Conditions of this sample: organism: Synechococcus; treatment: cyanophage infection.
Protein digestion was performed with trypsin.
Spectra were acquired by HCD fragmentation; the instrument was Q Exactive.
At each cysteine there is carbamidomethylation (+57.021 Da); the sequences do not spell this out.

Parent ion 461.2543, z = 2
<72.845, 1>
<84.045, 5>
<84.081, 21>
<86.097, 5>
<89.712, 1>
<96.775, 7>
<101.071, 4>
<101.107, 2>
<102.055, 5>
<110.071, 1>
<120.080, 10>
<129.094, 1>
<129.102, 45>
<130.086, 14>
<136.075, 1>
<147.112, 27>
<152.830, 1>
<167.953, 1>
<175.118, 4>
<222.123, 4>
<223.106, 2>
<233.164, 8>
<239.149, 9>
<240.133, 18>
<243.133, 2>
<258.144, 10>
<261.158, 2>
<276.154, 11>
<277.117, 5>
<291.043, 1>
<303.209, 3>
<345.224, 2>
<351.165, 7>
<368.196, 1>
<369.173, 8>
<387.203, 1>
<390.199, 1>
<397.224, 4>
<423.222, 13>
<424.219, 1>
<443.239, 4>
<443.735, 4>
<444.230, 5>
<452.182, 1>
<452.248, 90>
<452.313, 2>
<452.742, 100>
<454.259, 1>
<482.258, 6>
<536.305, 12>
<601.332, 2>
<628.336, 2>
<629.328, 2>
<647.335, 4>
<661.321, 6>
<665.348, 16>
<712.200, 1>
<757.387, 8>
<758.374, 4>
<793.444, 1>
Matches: {"QKELFEK": "confident"}
Mods: none; Error: -2.9 ppm; Neutral mass: 920.494 Da
Labelled peaks:
imm. E-H2O 84.045
imm. K-NH3 84.081
imm. L/I 86.097
a(1) 101.071
imm. K 101.107
imm. E 102.055
imm. F 120.080
y(1)-H2O 129.102
y(1)-NH3 130.086
y(1) 147.112
internal LF-CO 233.164
b(2)-H2O 239.149
b(2)-NH3 240.133
internal EL 243.133
y(2)-H2O 258.144
internal LF 261.158
y(2) 276.154
internal FE 277.117
b(3)-NH3 369.173
internal ELF 390.199
y(6)++ 397.224
y(3) 423.222
p-H2O++ 452.248
p-NH3++ 452.742
b(4)-NH3 482.258
y(4) 536.305
b(5)-H2O 628.336
b(5)-NH3 629.328
y(5)-H2O 647.335
y(5) 665.348
b(6)-H2O 757.387
b(6)-NH3 758.374
y(6) 793.444